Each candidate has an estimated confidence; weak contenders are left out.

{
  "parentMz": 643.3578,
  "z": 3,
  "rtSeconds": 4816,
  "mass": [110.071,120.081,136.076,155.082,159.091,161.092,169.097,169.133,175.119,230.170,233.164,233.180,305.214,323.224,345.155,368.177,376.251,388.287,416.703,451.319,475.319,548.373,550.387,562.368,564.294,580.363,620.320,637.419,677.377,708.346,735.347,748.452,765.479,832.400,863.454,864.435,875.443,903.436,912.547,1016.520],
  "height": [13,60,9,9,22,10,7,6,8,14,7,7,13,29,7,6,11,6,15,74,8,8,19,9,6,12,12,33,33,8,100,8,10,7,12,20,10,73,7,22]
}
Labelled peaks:
- y1 +K(+304.21), 451.319
- y2 +V, 550.387
- y3 +S, 637.419
- y4 +Q, 765.479
- y5 +F, 912.547
- b1 +(+304.21)-A, 376.251
- b3 +DE, 620.320
- b4 +D, 735.347
- b5 +P, 832.400
- b6 +A, 903.436
- b7 +L, 1016.520
- y4-17, 748.452
- a6, 875.443
- int(PA), 169.097
- Imm-F, 120.081
- whole tag, 305.214
Best hit: (+304.21)-ADEDPALFQSVK(+304.21)
Match confidence: 99%
Other contenders: nothing close
Mods: a TMTpro tag on the N-terminus and a TMTpro tag on K12
Cleavages seen: 10 of 11
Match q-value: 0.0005
Protein: Phosphatidylinositol transfer protein beta isoform (PITPNB, P48739)
Organism: Homo sapiens
Measured neutral mass: 1927.052 Da
Order not fixed by the main ion series: D2-E3

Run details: The biological source of the sample is Homo sapiens. Enzyme: trypsin. Fragmentation by HCD; spectra measured on Orbitrap Exploris 480.